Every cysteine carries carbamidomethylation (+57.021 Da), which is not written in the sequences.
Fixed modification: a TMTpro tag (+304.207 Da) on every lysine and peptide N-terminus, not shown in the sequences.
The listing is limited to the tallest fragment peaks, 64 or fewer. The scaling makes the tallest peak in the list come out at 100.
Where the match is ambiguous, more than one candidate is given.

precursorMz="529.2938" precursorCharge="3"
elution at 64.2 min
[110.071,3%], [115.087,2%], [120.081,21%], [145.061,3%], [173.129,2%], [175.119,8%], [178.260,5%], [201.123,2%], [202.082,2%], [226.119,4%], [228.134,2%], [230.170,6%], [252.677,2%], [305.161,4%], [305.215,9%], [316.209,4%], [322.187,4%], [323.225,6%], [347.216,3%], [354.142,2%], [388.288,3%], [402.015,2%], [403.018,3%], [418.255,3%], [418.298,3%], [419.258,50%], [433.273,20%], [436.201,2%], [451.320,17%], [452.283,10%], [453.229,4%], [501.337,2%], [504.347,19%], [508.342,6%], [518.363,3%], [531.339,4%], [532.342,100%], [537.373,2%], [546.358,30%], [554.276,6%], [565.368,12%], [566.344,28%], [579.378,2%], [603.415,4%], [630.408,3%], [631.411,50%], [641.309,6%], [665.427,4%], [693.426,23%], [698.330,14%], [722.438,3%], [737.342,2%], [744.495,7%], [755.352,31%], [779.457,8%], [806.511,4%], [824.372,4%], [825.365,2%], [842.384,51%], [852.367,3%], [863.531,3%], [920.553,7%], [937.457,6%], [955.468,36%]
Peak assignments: 120.081 -> imm. F, 145.061 -> int. SG, 173.129 -> int. LS-CO, 175.119 -> y1, 201.123 -> int. LS, 202.082 -> int. SGG, 305.161 -> y2-NH3, 305.215 -> tag ion, 322.187 -> y2, 419.258 -> b1, 436.201 -> y3-NH3, 453.229 -> y3, 504.347 -> a2, 532.342 -> b2, 554.276 -> y4, 603.415 -> a3, 631.411 -> b3, 641.309 -> y5, 698.330 -> y6, 737.342 -> y7-H2O, 744.495 -> b4, 755.352 -> y7, 824.372 -> y8-H2O, 842.384 -> y8, 937.457 -> y9-H2O, 955.468 -> y9
Matches:
- NIVLSGGSTMFR - 99%
Formula: C63[13C]7H117N17[15N]2O20S
Calculated mass: 1584.8619 Da
Error: -1.4 ppm
Matched intensity: 65%
Backbone bonds with an ion: 11 of 11
Observed mass: 1584.860 Da
Order not shown by the fragments: none
Likely interfering peptide: QIFLGGVDK (3+), giving 451.320 -> y1, 546.358 -> b2, 566.344 -> y2, 693.426 -> b3, 722.438 -> y4, 779.457 -> y5, 806.511 -> b4, 863.531 -> b5, 920.553 -> b6

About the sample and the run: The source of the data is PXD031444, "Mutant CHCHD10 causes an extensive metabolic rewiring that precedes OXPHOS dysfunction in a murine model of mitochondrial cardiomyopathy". This one is from Mus musculus. Sample conditions: material: heart. Digestion: trypsin. MS2 spectra: HCD, acquired on Orbitrap Fusion Lumos.